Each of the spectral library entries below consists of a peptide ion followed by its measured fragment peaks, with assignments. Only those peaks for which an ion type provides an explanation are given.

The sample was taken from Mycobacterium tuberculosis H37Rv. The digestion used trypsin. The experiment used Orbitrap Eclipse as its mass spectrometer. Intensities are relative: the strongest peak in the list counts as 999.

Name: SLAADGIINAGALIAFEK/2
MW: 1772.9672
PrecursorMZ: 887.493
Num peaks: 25
120.081 128 F immonium
173.129 478 a2
201.124 459 b2
258.109 140 int AAD
258.146 130 y2-H2O
272.162 474 b3
286.141 112 int DGI
315.131 110 int AADG
357.178 95 int ADGI
423.225 155 y3
440.216 130 b5-H2O
494.262 484 y4
497.237 252 b6-H2O
515.249 172 b6
600.337 127 a7
607.346 219 y5
610.321 156 b7-H2O
628.329 165 b7
720.432 147 y6
848.489 403 y8
919.528 292 y9
1033.570 713 y10
1146.656 999 y11
1316.760 239 y13
1431.786 184 y14
Confidence: 0.99

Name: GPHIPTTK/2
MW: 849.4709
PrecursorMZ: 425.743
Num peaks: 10
110.071 429 H immonium
127.086 348 a2
129.102 689 y1-H2O
130.086 386 y1-NH3
147.113 399 y1
248.160 309 y2
274.130 427 b3-H2O
292.141 639 b3
446.262 999 y4
559.346 247 y5
Confidence: 0.98